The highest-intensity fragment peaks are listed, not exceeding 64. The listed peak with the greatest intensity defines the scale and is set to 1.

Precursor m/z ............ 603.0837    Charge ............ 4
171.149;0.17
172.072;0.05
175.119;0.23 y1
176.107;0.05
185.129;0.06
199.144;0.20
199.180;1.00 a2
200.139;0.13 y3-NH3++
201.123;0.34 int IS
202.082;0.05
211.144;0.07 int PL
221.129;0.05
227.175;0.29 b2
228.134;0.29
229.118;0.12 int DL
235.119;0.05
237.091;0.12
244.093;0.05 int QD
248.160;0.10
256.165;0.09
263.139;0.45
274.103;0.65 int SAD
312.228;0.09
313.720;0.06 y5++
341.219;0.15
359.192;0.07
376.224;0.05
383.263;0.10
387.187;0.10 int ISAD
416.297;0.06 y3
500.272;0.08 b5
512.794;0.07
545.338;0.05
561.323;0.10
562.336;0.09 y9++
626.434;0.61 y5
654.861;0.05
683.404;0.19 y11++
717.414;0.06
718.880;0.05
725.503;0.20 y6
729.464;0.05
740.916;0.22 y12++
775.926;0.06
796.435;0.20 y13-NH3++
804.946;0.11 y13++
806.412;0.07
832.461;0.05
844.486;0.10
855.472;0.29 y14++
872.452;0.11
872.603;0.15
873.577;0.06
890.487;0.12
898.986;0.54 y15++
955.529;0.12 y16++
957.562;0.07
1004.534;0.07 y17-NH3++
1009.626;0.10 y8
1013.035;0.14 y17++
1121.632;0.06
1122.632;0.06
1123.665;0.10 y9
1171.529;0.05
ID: LISADLSTQDLENHFVPLLKR - confident
Elemental formula: C108H177N29O33
Share of listed intensity explained: 63%
From protein: Phosphatase PP2A regulatory subunit A/Splicing factor 3B subunit 1-like HEAT repeat domain-containing protein (NEMVEDRAFT_v1g237453, A7SRI7)
Residues: 114-134

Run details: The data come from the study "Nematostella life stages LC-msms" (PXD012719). Taxon: Nematostella vectensis. Proteins were digested with trypsin. Precursors were fragmented using HCD; instrument: Q Exactive.